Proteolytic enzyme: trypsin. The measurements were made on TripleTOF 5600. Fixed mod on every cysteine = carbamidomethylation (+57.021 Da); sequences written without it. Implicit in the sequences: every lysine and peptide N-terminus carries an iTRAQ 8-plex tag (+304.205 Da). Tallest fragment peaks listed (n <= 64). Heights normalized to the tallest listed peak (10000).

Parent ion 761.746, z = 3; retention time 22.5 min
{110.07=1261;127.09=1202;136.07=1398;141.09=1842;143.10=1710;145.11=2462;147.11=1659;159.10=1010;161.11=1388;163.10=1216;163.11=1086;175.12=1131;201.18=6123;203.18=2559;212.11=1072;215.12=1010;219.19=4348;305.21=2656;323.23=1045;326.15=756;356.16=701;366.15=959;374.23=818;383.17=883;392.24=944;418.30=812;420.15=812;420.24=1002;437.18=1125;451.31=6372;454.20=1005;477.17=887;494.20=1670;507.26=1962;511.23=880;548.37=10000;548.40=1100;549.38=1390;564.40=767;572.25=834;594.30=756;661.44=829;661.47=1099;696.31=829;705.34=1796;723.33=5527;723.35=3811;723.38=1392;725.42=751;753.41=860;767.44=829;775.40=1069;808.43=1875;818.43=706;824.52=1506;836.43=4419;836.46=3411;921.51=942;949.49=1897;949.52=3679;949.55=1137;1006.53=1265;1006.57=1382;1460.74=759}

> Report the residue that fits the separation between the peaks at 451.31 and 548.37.
The step is 97.06; proline (P) has residue mass 97.05 and matches it.

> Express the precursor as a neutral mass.
Applying (m/z − 1.00728) × 3 yields 2282.216 Da.

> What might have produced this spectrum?
SDSELLGPNNQYLPK
Probability: 0.99

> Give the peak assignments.
y1 = 451.31, y2 = 548.37, y3 = 661.47, y4 = 824.52, b1 = 392.24, b2 = 507.26, b3 = 594.30, b4 = 723.35, b5 = 836.43, b6 = 949.52, b7 = 1006.53, y12-18^2 = 836.46, b4-18 = 705.34, b5-18 = 818.43, a5 = 808.43, int(PNN) = 326.15, int(GPNN) = 383.17, imm(Y) = 136.07

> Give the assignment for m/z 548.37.
It is y2 at m/z 548.37: the last 2 residues (PK), charge 1+.

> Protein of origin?
Mitogen-activated protein kinase (Ahy_B03g061716, A0A444ZRX3), residues 1016 to 1030 (other genes whose proteins hold it: 1).

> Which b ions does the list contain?
b1, b2, b3, b4, b5, b6 and b7.